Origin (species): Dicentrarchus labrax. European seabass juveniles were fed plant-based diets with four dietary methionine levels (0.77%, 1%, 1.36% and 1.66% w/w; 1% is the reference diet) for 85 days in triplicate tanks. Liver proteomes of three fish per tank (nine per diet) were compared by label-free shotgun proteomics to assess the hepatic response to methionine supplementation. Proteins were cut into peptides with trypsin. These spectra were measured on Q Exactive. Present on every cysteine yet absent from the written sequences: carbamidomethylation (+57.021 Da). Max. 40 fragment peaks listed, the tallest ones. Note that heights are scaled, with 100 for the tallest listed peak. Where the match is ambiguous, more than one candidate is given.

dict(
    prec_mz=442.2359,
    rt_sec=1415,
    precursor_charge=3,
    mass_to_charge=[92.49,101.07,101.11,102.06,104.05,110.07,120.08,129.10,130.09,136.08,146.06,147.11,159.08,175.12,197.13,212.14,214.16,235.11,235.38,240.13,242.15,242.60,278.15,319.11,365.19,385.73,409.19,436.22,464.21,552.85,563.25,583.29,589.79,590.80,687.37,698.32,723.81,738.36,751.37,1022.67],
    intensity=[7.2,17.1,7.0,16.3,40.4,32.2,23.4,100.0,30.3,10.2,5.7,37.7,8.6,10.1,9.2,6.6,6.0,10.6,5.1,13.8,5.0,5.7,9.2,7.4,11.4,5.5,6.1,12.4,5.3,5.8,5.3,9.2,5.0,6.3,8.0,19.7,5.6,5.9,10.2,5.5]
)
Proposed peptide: KQLEKDFASMK (confidence 99%)
PTMs: none; Matched intensity: 64%; Bond coverage: 6 of 10; Source protein: Large ribosomal subunit protein uL3 (rpl3, A0A8C4I257); Organism: Dicentrarchus labrax; Order not shown by the fragments: K1-K5
Assignments: y1 = 147.11, y2 = 278.15, y3 = 365.19, y4 = 436.22, y5 = 583.29, y6 = 698.32, b10^2+ = 589.79, y1-H2O = 129.10, y1-NH3 = 130.09, b2-NH3 = 240.13, a1 = 101.11, Imm-Q = 101.07, Imm-E = 102.06, Imm-M = 104.05, Imm-F = 120.08